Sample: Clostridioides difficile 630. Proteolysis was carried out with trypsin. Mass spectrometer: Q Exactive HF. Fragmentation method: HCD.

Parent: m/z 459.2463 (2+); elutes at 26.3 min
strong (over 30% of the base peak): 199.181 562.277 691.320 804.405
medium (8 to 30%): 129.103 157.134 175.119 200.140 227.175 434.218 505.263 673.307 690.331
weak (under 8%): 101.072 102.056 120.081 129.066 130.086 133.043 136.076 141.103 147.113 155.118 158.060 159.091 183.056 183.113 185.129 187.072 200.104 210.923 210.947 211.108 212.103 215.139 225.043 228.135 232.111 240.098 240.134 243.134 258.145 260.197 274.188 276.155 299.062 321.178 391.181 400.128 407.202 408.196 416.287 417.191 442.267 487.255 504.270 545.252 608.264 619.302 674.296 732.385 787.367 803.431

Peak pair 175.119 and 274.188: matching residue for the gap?
That is a gap of 99.069, so it matches valine (V) (residue mass 99.068).

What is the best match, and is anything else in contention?
ILEQC(cam)VR, 99%

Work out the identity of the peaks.
y1+ at 175.119; y2+ at 274.188; y3+ at 434.218; y4+ at 562.277; y5+ at 691.320; y6+ at 804.405; b2+ at 227.175; y3-NH3+ at 417.191; y4-NH3+ at 545.252; y5-H2O+ at 673.307; y5-NH3+ at 674.296; a2+ at 199.181; int. LE-CO at 215.139; int. LE at 243.134; immonium Q at 101.072; immonium E at 102.056; immonium C(cam) at 133.043